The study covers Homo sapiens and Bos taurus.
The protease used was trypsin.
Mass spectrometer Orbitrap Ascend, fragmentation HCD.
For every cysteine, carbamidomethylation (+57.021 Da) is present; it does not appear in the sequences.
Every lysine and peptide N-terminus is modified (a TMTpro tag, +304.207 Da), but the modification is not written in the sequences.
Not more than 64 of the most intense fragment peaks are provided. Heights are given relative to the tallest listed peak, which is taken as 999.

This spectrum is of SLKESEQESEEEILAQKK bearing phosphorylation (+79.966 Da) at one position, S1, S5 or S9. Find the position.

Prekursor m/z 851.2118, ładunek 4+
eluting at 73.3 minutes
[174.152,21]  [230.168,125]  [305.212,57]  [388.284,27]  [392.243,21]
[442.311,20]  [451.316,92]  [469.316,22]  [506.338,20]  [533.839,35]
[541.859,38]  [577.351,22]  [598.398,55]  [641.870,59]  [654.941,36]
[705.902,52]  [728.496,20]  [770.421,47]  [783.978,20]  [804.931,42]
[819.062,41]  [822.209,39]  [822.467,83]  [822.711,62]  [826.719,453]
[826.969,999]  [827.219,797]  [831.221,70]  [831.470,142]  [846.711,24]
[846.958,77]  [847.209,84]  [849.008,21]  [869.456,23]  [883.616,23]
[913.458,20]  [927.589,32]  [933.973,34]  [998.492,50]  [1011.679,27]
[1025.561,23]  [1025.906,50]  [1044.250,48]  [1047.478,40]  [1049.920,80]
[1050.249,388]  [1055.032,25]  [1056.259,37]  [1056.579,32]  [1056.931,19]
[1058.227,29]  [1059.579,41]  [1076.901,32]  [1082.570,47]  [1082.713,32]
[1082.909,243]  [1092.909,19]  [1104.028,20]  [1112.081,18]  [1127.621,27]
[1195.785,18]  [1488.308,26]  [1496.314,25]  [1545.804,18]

Site: S9. Peptide: SLKESEQES(ph)EEEILAQKK. Compatible with b6++ at 641.870, b7++ at 705.902 and b8++ at 770.421: S9. Not compatible: S5. ion(s): b6++ at 641.870, b7++ at 705.902 and b8++ at 770.421 | fits: S9 | does not fit: S1.

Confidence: almost certain
Marked peaks:
451.316	y1
883.616	y2
442.311	y2++
1011.679	y3
506.338	y3++
1082.713	y4
541.859	y4++
1195.785	y5
598.398	y5++
654.941	y6++
783.978	y8++
392.243	b1
469.316	b3++
533.839	b4++
577.351	b5++
641.870	b6++
705.902	b7++
770.421	b8++
1047.478	b12++
1104.028	b13++
804.931	b9-H3PO4++
869.456	b10-H3PO4++
933.973	b11-H3PO4++
998.492	b12-H3PO4++
1055.032	b13-H3PO4++
826.719	prec-H3PO4++++
846.711	prec-H2O++++
846.958	prec-NH3++++
305.212	tag ion
826.969	prec-H3PO4++++ isotope
827.219	prec-H3PO4++++ 2nd isotope
847.209	prec-NH3++++ isotope